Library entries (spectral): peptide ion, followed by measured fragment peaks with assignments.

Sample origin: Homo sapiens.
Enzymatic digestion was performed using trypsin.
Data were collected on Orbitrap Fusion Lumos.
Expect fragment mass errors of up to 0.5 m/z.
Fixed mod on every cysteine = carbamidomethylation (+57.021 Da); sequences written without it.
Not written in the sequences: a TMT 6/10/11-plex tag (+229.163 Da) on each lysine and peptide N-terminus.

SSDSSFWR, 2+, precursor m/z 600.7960
175.17|4 = y(1);
229.09|2;
230.17|6;
289.38|2;
299.32|3;
317.37|4 = b(1);
327.19|4;
334.15|1;
344.21|9 = y(2)-NH3;
361.21|3 = y(2);
376.34|1 = a(2);
404.38|2 = b(2);
421.25|2;
422.28|2;
447.32|3;
480.91|2;
491.21|3;
501.23|3 = b(3)-H2O;
508.51|3;
513.75|2;
518.58|8;
519.28|88 = b(3);
520.23|4 = b(3) isotope;
568.39|4;
577.06|3;
581.09|4;
582.89|20;
585.82|9;
591.89|35 = precursor-H2O++;
618.89|3;
664.38|2 = y(5)-H2O;
665.44|2;
675.35|4 = b(5)-H2O;
682.42|100 = y(5);
693.34|11 = b(5);
779.27|2;
797.35|2 = y(6);
812.47|6 = a(6);
822.53|7 = b(6)-H2O;
839.72|1;
840.62|36 = b(6);
884.46|6 = y(7);
971.50|7;
998.49|6 = a(7);
1026.46|14 = b(7);
1028.55|2;
1042.48|5;
1043.49|7;
1044.45|7;
1045.44|14;
1046.51|15
Confidence in the match: 0.99

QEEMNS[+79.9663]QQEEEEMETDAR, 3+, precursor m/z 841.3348
241.19|3;
246.16|21 = y(2);
247.27|3;
259.10|9;
261.28|2;
352.13|3;
358.34|6 = b(1);
361.21|29 = y(3);
362.31|6 = y(3) isotope;
370.21|6;
387.07|5;
388.14|14;
390.11|8;
444.33|6 = y(4)-H2O;
462.26|68 = y(4);
463.27|13 = y(4) isotope;
465.86|6;
474.58|6;
487.33|12 = b(2);
517.28|5;
519.27|5;
520.78|4;
521.93|6;
530.11|12;
538.75|8;
573.32|15 = y(5)-H2O;
585.65|10;
591.32|77 = y(5);
592.35|26 = y(5) isotope;
593.97|51;
616.33|25 = b(3);
643.06|39 = b(8)++;
650.44|12;
658.56|50 = b(9)-H3PO4++;
675.22|18;
684.52|16;
707.65|77 = b(9)++;
714.36|21;
722.43|95 = y(6);
723.47|62;
747.50|39 = b(4);
772.23|37 = b(10)++;
787.78|51;
793.00|14;
797.01|33;
797.67|13;
829.82|31;
833.25|19;
851.42|48 = y(7);
852.37|61;
861.48|34 = b(5);
862.62|11 = b(5) isotope;
892.76|10;
901.23|100 = b(12)++;
917.45|9 = b(13)-H3PO4++;
918.35|7;
930.25|10;
962.38|10 = y(8)-H2O;
966.84|34 = b(13)++;
980.37|40 = y(8);
981.42|24 = y(8) isotope;
982.39|27 = b(14)-H3PO4++;
1022.36|5;
1031.35|49 = b(14)++;
1033.07|7;
1058.53|27 = b(7)-H3PO4;
1059.64|18 = b(7)-H3PO4 isotope;
1072.96|11;
1082.01|50;
1090.32|11 = b(16)-H3PO4++;
1109.51|31 = y(9);
1110.47|17 = y(9) isotope;
1130.34|14;
1139.45|16;
1156.47|9 = b(7);
1166.03|4;
1174.93|21 = b(17)++;
1186.46|5 = b(8)-H3PO4;
1220.35|8;
1221.41|6;
1239.07|33;
1284.59|24 = b(8);
1285.54|11 = b(8) isotope;
1286.55|4;
1314.28|2;
1315.52|3;
1316.98|3;
1349.32|2;
1366.43|4;
1396.30|3;
1413.50|18 = b(9);
1414.43|13 = b(9) isotope;
1415.45|3;
1445.38|2;
1542.48|13;
1543.64|9;
1671.50|5;
1672.65|7;
1800.19|3;
1801.43|4
Confidence in the match: 0.99